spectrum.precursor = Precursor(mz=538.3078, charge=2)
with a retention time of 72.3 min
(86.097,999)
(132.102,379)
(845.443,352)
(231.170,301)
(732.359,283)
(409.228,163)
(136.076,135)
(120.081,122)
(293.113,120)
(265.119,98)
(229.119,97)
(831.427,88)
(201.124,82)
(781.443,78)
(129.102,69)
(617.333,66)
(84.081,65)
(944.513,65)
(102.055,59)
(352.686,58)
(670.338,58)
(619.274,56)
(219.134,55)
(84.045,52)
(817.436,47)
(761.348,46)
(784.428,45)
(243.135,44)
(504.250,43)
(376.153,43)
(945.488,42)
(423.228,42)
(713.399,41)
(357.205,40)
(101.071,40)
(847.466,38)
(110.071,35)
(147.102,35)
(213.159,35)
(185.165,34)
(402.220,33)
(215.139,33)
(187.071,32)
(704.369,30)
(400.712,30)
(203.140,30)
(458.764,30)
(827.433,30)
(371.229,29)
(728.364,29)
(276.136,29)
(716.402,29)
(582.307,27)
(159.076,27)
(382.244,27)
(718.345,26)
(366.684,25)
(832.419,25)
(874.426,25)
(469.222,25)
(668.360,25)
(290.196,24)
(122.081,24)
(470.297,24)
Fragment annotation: y1 +L 132.102, y2 +V 231.170, b2 +VE 229.119, b3 +M[Oxidation] 376.153, b4 +K 504.250, b5 +D 619.274, b6 +I 732.359, b6²⁺ 366.684, b7 +I 845.443, b7²⁺ 423.228, b8 +V 944.513, y2-H2O 213.159, b6-CH4SO 668.360, b7-CH4SO 781.443, b7-H2O 827.433, a2 201.124, a6 704.369, internal M[Oxidation]K 276.136, internal KDII 470.297, imm. E-H2O 84.045, imm. K-NH3 84.081, imm. L/I 86.097, imm. E 102.055
Rank 1: VEM[Oxidation]KDIIVL
Estimated probability: 99%
Mods: oxidation on M3 | Elemental formula: C48H86N10O15S | Monoisotopic mass: 1074.5995 Da | Mass error: +1.5 ppm | Matched intensity: 61% | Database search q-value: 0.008 | Species: Homo sapiens | Stretches of unproven order: V1-E2

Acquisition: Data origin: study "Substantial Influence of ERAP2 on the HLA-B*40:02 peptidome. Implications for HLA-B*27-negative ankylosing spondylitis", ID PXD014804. Sampled organism(s): Homo sapiens. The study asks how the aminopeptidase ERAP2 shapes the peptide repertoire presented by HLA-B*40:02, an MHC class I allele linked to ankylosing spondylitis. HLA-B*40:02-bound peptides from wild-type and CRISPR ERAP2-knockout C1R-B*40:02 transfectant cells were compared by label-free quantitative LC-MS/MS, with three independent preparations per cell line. Sample details: strain: HMy2.C1R transfected with HLA-B*40:02; material: B lymphoblastoid cells; extract: HLA class I-bound peptides (W6/32 immunoaffinity, acid elution). No protease was added before measurement. The spectra come from Q Exactive, and fragmentation was by HCD.